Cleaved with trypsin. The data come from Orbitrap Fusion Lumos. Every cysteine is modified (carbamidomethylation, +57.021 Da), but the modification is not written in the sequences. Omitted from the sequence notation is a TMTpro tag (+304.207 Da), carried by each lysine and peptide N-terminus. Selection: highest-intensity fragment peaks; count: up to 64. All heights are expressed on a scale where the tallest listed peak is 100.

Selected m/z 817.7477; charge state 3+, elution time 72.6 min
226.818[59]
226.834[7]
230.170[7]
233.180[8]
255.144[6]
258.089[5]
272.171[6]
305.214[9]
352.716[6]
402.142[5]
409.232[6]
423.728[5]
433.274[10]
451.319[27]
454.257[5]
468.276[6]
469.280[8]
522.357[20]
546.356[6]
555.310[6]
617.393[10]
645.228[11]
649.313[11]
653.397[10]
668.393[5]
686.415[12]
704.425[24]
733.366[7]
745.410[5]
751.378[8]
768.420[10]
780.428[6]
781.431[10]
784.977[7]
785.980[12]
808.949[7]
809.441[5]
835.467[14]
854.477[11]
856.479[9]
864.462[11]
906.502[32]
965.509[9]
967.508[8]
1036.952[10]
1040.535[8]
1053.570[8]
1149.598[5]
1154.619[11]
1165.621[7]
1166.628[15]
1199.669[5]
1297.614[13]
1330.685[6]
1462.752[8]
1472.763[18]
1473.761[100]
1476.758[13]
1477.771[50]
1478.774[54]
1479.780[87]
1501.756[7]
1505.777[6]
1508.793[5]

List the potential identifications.
* QLASMAFTPCGSQDMAK	0.99

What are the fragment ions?
305.214 is whole tag, 402.142 is internal-PCGS, 433.274 is b1, 451.319 is y1, 522.357 is y2, 546.356 is b2, 617.393 is b3, 645.228 is internal-PCGSQD, 649.313 is y9²⁺, 653.397 is y3, 686.415 is b4-H2O, 704.425 is b4, 768.420 is y4, 835.467 is b5, 906.502 is b6, 965.509 is y6-H2O, 1040.535 is y7, 1053.570 is b7, 1154.619 is b8, 1297.614 is y9

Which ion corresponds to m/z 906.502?
Identity of m/z 906.502: b6 - the first 6 residues (QLASMA), charge 1+.